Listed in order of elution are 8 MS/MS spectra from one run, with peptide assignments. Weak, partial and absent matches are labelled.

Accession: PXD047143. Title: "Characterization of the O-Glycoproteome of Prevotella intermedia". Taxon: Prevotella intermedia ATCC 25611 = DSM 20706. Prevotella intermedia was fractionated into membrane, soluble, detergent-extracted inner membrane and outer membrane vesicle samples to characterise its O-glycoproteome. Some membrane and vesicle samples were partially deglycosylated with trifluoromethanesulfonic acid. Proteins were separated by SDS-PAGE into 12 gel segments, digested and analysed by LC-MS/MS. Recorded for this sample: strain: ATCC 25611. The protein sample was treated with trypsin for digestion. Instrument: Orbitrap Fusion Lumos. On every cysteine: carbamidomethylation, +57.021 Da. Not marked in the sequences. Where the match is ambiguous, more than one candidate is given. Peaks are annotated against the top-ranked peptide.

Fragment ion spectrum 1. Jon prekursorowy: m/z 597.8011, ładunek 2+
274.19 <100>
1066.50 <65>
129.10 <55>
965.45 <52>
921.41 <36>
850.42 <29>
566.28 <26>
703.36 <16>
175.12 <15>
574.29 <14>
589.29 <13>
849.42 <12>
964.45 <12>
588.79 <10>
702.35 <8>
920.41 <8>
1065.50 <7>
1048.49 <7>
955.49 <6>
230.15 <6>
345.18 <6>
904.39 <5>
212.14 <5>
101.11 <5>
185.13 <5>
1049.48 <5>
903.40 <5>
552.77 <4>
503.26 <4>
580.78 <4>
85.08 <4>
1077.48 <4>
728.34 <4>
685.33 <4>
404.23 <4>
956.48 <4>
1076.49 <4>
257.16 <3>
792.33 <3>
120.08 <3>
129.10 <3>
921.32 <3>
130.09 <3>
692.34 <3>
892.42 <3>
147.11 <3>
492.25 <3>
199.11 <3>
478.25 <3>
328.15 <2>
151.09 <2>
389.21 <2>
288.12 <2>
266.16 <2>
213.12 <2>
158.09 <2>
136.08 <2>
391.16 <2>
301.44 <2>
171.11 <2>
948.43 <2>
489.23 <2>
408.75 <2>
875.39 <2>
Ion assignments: none made
Ranking: unassigned
Measured neutral mass: 1193.588 Da
Part of the spectrum fits: KTDFQANDVR, 2+, precursor 597.30. Ions: y1 175.12, b2 230.15, y2 274.19, b3 345.18, y3 389.21, b4 492.25, y4 503.26, y5 574.29, y6 702.35, y7 849.42, b8 920.41, y8 964.45, y9 1065.50

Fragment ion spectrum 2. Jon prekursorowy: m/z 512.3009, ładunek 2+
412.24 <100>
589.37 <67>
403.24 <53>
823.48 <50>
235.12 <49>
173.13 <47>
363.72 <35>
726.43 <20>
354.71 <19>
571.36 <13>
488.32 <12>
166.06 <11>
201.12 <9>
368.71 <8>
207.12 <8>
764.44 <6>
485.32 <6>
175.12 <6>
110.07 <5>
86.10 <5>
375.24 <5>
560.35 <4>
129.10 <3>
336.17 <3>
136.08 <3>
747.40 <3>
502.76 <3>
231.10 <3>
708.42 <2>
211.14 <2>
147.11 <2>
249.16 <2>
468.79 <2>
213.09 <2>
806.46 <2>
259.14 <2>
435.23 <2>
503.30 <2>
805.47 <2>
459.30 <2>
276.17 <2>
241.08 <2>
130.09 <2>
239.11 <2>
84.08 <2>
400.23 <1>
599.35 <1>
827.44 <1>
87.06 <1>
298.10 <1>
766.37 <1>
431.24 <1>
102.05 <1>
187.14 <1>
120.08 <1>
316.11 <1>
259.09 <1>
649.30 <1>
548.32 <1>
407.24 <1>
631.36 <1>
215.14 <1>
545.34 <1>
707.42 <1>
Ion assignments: none made
Ranking: no confident match
Measured neutral mass: 1022.587 Da

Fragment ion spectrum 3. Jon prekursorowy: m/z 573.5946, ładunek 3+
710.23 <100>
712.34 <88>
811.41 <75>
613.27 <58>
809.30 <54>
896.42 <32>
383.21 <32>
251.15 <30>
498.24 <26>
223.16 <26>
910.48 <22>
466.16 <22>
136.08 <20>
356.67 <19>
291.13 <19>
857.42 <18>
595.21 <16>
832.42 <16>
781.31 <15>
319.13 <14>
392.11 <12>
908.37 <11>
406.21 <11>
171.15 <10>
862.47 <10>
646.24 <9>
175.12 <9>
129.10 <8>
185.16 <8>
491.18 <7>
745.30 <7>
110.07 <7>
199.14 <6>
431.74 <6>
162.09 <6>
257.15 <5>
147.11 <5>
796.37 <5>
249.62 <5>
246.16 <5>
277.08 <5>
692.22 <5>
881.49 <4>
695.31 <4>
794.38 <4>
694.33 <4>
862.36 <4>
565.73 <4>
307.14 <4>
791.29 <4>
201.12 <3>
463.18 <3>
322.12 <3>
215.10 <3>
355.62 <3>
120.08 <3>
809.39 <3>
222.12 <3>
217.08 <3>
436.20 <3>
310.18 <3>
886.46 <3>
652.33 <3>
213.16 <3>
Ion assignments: none made
Ranking: none found
Measured neutral mass: 1717.762 Da

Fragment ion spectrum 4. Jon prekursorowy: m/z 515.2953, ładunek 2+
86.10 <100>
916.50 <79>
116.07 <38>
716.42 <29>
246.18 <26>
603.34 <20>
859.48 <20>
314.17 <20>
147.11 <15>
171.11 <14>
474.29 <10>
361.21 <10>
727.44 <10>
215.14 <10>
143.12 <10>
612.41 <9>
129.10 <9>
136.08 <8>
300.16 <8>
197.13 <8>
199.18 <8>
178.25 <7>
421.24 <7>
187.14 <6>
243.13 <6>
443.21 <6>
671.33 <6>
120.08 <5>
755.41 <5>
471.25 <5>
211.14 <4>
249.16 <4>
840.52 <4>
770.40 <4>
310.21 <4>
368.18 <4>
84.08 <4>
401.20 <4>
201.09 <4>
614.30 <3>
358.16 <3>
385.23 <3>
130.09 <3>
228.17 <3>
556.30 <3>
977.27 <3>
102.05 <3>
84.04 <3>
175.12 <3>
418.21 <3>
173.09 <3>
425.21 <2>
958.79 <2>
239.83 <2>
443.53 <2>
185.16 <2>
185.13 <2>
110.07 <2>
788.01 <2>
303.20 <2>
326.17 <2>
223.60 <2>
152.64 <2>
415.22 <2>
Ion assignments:
86.10: imm(L/I)
916.50: y7
716.42: y5
314.17: b3
215.14: a2
243.13: b2
443.21: b4
84.08: imm(K-NH3)
201.09: int. EA
102.05: imm(E)
84.04: imm(E-H2O)
175.12: y1
173.09: int. EA-CO
425.21: b4-H2O
415.22: a4
Ranking:
1. LEAERKQR | 0.35
2. none of these | 0.65
Measured neutral mass: 1028.576 Da

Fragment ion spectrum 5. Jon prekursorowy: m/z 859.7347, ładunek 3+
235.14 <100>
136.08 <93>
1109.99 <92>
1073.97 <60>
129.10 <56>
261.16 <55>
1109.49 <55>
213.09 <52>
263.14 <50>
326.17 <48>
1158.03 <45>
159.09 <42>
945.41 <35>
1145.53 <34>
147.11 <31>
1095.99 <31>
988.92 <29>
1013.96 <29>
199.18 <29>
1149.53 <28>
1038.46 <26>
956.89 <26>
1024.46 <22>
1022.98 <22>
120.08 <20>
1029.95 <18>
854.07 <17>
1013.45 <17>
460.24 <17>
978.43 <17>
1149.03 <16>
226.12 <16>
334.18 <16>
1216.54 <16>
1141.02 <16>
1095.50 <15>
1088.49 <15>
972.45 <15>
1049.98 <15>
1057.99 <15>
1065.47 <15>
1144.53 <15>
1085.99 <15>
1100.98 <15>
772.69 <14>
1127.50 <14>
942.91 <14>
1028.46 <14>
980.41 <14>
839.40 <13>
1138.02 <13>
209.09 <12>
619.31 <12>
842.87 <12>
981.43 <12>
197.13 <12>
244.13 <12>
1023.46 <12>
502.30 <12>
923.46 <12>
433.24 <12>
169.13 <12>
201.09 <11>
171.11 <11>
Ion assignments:
136.08: imm(Y)
129.10: y1-H2O
147.11: y1
1095.99: y21-CH4SO²⁺ iso1
199.18: a2
956.89: y18²⁺
854.07: parent-NH3³⁺
1013.45: y19²⁺
1095.50: y21-CH4SO²⁺
1127.50: y21²⁺
839.40: y9-CH4SO
619.31: y7
433.24: y5
Ranking:
1. IIPDILGGSEEYCNIM(+15.99)HADGAGTK | 0.85
2. none of these | 0.15
Modifications: oxidation on M16
Calculated mass: 2576.1887 Da
Measured neutral mass: 2576.182 Da
Order not shown by the fragments: I1-P3, D4-I5, G7-H17, A18-D19, G20-T23

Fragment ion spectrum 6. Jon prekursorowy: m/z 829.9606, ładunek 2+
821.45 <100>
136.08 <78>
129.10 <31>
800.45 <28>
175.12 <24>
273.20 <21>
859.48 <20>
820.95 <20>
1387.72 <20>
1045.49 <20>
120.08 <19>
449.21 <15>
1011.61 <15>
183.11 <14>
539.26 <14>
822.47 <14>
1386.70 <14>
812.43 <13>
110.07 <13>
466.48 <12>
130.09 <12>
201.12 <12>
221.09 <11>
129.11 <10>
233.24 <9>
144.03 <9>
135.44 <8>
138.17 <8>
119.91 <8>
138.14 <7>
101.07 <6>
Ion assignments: none made
Ranking: no reliable match
Measured neutral mass: 1657.907 Da

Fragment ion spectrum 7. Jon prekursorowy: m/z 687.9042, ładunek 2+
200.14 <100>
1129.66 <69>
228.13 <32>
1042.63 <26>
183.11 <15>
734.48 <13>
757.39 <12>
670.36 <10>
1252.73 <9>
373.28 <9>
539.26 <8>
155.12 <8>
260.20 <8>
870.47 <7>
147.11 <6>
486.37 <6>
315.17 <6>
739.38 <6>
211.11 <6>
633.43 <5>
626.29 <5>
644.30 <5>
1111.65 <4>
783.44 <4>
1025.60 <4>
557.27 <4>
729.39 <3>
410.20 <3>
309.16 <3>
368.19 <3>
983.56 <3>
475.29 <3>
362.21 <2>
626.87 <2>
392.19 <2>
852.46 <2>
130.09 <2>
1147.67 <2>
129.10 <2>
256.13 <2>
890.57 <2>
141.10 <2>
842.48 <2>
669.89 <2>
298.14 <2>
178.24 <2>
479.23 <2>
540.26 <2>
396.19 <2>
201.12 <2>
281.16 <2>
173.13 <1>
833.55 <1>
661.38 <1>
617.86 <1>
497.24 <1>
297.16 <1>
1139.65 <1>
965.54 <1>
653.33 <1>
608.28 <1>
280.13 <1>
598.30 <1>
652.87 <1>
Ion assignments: none made
Ranking: unidentified
Measured neutral mass: 1373.794 Da

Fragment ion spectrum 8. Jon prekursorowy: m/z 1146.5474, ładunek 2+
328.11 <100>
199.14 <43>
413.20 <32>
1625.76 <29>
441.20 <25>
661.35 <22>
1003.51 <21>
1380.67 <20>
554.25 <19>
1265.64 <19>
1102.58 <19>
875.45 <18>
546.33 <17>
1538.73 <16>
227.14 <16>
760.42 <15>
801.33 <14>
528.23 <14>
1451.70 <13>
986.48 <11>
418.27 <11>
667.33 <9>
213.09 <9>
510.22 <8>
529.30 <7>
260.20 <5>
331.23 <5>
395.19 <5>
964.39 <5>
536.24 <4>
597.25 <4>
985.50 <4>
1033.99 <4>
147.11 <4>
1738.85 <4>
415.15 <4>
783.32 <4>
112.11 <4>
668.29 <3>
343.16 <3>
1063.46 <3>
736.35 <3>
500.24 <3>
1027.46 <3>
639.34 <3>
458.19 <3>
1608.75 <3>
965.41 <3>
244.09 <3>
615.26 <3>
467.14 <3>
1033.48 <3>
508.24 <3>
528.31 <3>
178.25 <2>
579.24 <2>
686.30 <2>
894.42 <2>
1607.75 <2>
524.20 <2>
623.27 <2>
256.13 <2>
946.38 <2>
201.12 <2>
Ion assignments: none made
Ranking: unidentified
Measured neutral mass: 2291.080 Da